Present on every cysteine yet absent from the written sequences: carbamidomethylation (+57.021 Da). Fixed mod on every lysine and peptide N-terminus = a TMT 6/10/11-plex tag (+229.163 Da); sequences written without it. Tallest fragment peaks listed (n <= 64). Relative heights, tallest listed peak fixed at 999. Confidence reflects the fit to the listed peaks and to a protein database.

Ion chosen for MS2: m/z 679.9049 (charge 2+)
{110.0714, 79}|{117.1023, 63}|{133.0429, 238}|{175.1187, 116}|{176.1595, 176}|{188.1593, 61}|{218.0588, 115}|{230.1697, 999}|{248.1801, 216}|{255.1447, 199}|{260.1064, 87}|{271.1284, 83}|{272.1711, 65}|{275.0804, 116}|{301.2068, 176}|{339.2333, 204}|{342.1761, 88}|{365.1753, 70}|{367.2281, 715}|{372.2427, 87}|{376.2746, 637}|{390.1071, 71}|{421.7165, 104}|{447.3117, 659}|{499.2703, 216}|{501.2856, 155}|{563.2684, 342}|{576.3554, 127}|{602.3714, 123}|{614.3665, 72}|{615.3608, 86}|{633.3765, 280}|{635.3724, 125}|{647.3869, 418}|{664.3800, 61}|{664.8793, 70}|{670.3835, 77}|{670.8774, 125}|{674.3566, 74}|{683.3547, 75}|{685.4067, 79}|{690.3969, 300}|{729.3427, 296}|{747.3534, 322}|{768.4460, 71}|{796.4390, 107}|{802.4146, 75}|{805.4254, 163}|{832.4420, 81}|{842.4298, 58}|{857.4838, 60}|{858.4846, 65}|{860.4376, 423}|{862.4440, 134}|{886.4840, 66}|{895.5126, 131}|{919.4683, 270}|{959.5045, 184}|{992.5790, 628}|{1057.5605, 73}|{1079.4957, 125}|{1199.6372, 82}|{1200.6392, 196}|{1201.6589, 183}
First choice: HPFIMQK, probability 95%
Modifications: only the fixed ones
Formula: C58[13C]8H105N13[15N]2O13S
Calculated monoisotopic mass: 1357.7946 Da
Precursor error: +0.5 ppm
Backbone bonds with an ion: 3 of 6
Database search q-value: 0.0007
Protein's organism: Oceanidesulfovibrio marinus
Precursor neutral mass: 1357.795 Da
Order taken from the database: P2-I4, M5-Q6
Matched peaks: 110.0714 is H immonium; 230.1697 is cleaved tag; 339.2333 is a1; 367.2281 is b1; 376.2746 is y1; 635.3724 is y3; 992.5790 is y6

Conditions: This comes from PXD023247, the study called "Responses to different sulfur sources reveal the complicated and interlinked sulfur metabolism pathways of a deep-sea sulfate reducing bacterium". The sample is from Oceanidesulfovibrio marinus. Experimental condition: run type: fraction series; strain: CS1; material: cells. Digestion: trypsin. Recorded with HCD fragmentation (instrument: Q Exactive Plus).